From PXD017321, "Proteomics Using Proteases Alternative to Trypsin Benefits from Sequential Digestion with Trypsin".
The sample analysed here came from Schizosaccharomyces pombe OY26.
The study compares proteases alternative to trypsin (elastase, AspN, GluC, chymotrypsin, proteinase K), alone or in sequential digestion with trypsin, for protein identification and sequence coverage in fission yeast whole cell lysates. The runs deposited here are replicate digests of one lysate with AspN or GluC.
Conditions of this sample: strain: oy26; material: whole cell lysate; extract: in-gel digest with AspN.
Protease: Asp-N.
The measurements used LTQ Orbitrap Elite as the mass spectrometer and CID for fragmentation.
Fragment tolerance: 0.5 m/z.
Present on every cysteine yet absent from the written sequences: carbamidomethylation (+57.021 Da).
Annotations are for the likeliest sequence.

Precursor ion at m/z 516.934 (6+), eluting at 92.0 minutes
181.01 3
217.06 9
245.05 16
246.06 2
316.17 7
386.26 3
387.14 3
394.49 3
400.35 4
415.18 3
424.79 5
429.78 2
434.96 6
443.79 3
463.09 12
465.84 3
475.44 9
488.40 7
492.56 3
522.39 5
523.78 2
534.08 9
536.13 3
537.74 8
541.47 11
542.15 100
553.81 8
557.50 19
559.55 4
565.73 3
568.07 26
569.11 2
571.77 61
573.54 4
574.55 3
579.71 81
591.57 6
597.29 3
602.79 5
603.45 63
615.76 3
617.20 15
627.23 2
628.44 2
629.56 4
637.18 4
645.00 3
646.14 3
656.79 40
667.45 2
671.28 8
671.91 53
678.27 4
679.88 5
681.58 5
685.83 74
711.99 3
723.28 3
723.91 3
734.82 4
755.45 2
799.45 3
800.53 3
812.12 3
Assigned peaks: 579.71 [y14³⁺]; 603.45 [y15³⁺ +A]; 656.79 [y16³⁺ +C]; 685.83 [y17³⁺ +S]; 245.05 [b2 +DE]; 316.17 [b3 +A]; 415.18 [b4 +V]; 217.06 [a2]; 671.28 [a7]
Leading candidate: DEAVARGCALSCAILSPVFRVREFHVH
P(correct): 99%
Other contenders: none in contention
Molecular formula: C135H214N42O38S2; Calculated monoisotopic mass: 3095.5546 Da; Intensity explained: 39%; Backbone bonds with an ion: 7 of 26; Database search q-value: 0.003; From protein: Heat shock protein homolog pss1 (pss1, O59838); Location: 371-397; Residues the ladder does not order: D1-E2, A5-L10, I14-H27